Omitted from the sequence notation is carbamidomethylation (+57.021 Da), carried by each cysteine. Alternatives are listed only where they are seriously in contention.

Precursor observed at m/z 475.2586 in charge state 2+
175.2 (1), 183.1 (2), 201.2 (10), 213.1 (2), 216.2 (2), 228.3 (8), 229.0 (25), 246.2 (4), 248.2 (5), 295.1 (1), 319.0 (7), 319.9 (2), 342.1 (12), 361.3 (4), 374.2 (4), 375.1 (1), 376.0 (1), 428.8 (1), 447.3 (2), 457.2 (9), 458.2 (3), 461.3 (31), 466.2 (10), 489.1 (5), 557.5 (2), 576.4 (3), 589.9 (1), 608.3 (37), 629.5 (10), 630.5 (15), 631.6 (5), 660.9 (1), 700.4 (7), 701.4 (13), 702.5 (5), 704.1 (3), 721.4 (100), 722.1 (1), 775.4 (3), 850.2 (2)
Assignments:
246.2 → y2
374.2 → y3
461.3 → y4
608.3 → y5
721.4 → y6
361.3 → y6²⁺
229.0 → b2
342.1 → b3
489.1 → b4
576.4 → b5
775.4 → b7
228.3 → y2-H2O
201.2 → a2
466.2 → p-H2O²⁺
Top candidate: VELFSQAR
Estimated confidence: high, 99%
Other contenders: none in contention
Mods: none
Precursor error: -0.2 ppm
Explained intensity: 71%
Bonds covered: 6 of 7
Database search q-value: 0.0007
Protein: acetyl-CoA C-acyltransferase (Os10g0457600, A3C5F4)
Organism: Oryza sativa

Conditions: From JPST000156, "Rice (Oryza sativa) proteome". Origin (species): Oryza sativa. Experimental condition: material: undifferentiated cultured cells; extract: tryptic digest; fraction: SCX flow-through. Protease: trypsin. Spectra were recorded on LTQ Orbitrap using CID fragmentation. MS2 resolution: low (0.5 m/z tolerance).